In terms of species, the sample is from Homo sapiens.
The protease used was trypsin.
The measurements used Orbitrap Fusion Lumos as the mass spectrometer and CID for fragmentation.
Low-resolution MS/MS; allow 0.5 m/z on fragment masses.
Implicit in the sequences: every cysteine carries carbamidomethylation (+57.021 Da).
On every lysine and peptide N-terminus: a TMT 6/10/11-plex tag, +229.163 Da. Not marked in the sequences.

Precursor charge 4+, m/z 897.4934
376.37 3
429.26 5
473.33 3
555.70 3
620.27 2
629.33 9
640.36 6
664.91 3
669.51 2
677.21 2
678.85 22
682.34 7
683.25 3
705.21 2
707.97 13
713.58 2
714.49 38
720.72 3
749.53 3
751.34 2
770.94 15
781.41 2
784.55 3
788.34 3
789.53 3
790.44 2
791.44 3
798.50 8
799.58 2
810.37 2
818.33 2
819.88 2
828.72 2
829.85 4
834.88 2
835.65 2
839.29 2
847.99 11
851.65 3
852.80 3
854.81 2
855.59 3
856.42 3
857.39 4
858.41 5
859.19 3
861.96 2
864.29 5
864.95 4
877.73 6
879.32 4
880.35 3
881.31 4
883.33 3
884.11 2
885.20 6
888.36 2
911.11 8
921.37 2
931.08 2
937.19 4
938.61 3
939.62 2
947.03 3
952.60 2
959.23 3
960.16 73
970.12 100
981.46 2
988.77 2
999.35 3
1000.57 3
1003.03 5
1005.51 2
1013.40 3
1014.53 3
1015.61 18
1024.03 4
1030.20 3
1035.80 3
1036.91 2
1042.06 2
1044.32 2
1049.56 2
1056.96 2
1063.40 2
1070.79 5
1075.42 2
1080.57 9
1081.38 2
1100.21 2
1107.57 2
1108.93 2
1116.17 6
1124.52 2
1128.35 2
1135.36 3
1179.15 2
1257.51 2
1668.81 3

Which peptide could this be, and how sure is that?
AQPGVSETEEVALQPLLT[Phospho]PKDEVQLK, 0.99

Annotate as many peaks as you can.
[(376.37, "y1"), (707.97, "y8 2+"), (798.50, "y9 2+"), (1024.03, "y13 2+"), (1080.57, "y14 2+"), (1116.17, "y15 2+"), (429.26, "b2"), (682.34, "b5"), (999.35, "b8"), (1257.51, "b10"), (629.33, "b10 2+"), (678.85, "b11 2+"), (714.49, "b12 2+"), (770.94, "b13 2+"), (1668.81, "b14"), (834.88, "b14 2+"), (749.53, "y9-H3PO4 2+"), (911.11, "y12-H3PO4 2+"), (751.34, "b6-H2O"), (960.16, "y12 2+ or y6"), (683.25, "b5 M+1")]

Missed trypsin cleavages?
1 altogether: after K20.

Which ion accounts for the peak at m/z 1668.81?
The peak at m/z 1668.81 comes from b14, that is, the first 14 residues (AQPGVSETEEVALQ), charge 1+.

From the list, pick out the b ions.
b2, b5, b8, b10, b11, b12, b13 and b14.

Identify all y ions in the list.
y1, y8, y9, y13, y14 and y15.